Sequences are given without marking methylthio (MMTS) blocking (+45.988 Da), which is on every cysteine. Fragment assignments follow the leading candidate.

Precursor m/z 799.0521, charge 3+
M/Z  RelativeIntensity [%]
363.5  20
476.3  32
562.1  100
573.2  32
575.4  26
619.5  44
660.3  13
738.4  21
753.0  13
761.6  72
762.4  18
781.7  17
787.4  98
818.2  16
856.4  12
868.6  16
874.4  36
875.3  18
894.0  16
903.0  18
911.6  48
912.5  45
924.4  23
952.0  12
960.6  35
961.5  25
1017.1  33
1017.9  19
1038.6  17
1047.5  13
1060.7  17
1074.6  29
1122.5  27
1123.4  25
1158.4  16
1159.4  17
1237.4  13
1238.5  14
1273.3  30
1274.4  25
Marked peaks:
* 476.3 = y4
* 575.4 = y5
* 738.4 = y6
* 924.4 = y8
* 1122.5 = y10
* 562.1 = y10^2
* 1237.4 = y11
* 619.5 = y11^2
* 761.6 = y14^2
* 818.2 = y15^2
* 868.6 = y16^2
* 1047.5 = y20^2
* 573.2 = b5
* 660.3 = b6
* 874.4 = b8
* 1158.4 = b11
* 960.6 = b18^2
* 1017.1 = b19^2
* 1060.7 = b20^2
* 1038.6 = y20-18^2
* 856.4 = b8-18
* 875.3 = b8 M+1
Top hit: DWGDVSTLGNLDPTGEYVISTR (high)
Molecular formula: C104H159N27O38
Mass error: +0.2 ppm
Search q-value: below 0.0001
Measured neutral mass: 2394.134 Da

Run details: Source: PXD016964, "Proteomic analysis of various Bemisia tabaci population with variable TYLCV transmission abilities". The biological source of the sample is Bemisia tabaci. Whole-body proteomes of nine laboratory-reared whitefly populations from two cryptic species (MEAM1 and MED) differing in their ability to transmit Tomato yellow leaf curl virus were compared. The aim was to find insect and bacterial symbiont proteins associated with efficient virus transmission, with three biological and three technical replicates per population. The proteins underwent trypsin digestion. The mass spectrometer used for acquisition was LTQ Orbitrap Velos. Fragments were measured at unit resolution, so match them within 0.5 m/z.